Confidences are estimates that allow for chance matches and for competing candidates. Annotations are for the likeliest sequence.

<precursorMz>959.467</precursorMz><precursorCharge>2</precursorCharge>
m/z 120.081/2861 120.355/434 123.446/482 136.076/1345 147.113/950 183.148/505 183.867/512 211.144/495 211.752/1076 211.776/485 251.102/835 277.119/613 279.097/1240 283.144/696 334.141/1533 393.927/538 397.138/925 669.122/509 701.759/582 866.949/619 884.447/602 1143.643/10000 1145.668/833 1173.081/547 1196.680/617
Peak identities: y1 +K (147.113), y11 (1143.643), b2 +DY (279.097), a2 (251.102), internal FE (277.119), internal FEG (334.141), imm. F (120.081), imm. Y (136.076)
Peptide: DYFEGYPPSSPSFAILK (0.60); else something else (0.40)

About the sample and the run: The sample analysed here came from Bacillus subtilis subsp. subtilis str. 168. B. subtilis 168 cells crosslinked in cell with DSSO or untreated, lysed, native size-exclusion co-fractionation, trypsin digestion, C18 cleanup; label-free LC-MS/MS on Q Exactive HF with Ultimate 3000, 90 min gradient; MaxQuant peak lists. Experimental condition: strain: 168. The protease here was trypsin.